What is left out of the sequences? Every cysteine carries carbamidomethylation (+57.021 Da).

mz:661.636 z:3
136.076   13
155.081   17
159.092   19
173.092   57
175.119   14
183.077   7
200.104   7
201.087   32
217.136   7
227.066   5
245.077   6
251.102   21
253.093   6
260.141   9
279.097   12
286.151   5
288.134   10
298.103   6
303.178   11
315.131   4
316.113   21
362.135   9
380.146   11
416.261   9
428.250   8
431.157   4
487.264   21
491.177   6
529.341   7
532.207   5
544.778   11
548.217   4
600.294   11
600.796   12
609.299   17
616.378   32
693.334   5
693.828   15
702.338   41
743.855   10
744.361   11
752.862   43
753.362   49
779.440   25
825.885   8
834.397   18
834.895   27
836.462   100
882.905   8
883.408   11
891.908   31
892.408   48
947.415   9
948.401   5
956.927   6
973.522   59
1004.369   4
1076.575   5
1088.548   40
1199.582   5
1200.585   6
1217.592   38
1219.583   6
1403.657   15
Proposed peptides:
* AQ(deam)DYTWEDHGYSLIQR, probability 75%
* AQDYTWEDHGYSLIQR via the M+1 peak, probability 20%
Species: Homo sapiens; Observed mass: 1981.886 Da
Identified fragments (top candidate): 836.46 = y_7, 973.52 = y_8, 173.09 = a_2, 753.36 = y_12(2+) iso1, 892.41 = y_14(2+) iso1, 752.86 = y_12(2+), 702.34 = y_11(2+), 1088.55 = y_9, 1217.59 = y_10, 616.38 = y_5, 201.09 = b_2, 891.91 = y_14(2+), 834.90 = y_13(2+) iso1, 779.44 = y_6, 251.10 = YS internal, 316.11 = b_3, 487.26 = y_8(2+), 159.09 = imm. W, 834.40 = y_13(2+), 609.30 = y_10(2+), 693.83 = y_11-NH3(2+), 175.12 = y_1, 136.08 = imm. Y, 600.80 = y_10-H2O(2+) iso1, 279.10 = DY internal, 544.78 = y_9(2+), 744.36 = y_12-H2O(2+) iso1, 380.15 = DYT internal, 600.29 = y_10-H2O(2+), 883.41 = y_14-H2O(2+) iso1, 303.18 = y_2, 288.13 = TW internal, 743.86 = y_12-H2O(2+), 947.42 = y_15-H2O(2+), 416.26 = y_3, 362.14 = DYT-H2O internal, 260.14 = TW-CO internal, 825.89 = y_13-NH3(2+), 882.91 = y_14-H2O(2+), 183.08 = b_2-H2O, 529.34 = y_4, 253.09 = DH internal, 1200.59 = y_10-H2O iso1, 245.08 = Q(deam)D internal, 298.10 = b_3-H2O, 1199.58 = y_10-H2O, 532.21 = TWED internal, 286.15 = y_2-NH3, 693.33 = y_11-H2O(2+), 431.16 = WED internal

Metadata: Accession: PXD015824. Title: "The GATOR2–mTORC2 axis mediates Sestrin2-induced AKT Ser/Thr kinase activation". Sample origin: Homo sapiens. Conditions of this sample: strain: HepG2; material: cell lysate; extract: anti-Flag pull-down; time: 24 h after adenovirus. The peptides result from digestion with trypsin. Data were collected with HCD fragmentation on Orbitrap Fusion.